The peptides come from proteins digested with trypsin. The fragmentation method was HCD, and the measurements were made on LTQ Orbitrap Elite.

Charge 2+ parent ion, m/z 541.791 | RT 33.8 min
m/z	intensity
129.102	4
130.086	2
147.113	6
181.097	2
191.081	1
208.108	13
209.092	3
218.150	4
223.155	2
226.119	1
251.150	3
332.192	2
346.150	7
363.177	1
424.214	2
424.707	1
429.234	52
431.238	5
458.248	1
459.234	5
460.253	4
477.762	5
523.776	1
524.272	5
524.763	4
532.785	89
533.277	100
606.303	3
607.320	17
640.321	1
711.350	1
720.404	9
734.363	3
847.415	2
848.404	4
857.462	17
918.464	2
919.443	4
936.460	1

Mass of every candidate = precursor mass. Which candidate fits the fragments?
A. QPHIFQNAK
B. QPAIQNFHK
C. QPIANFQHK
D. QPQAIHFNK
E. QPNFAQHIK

Best fit: A
Ion types: b and y; matched: 12 for A, 7 for B, 6 for C, 6 for D and 6 for E.

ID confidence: near certain, 99%
Annotated peaks: 147.113 y1; 218.150 y2; 332.192 y3; 460.253 y4; 607.320 y5; 720.404 y6; 857.462 y7; 429.234 y7^2; 477.762 y8^2; 226.119 b2; 363.177 b3; 936.460 b8; 129.102 y1-H2O; 130.086 y1-NH3; 208.108 b2-H2O; 209.092 b2-NH3; 346.150 b3-NH3; 458.248 b4-H2O; 459.234 b4-NH3; 606.303 b5-NH3; 734.363 b6-NH3; 847.415 b7-H2O; 848.404 b7-NH3; 424.214 b7-H2O^2; 424.707 b7-NH3^2; 918.464 b8-H2O; 919.443 b8-NH3; 532.785 prec-H2O^2; 533.277 prec-NH3^2; 223.155 internal HI-CO; 251.150 internal HI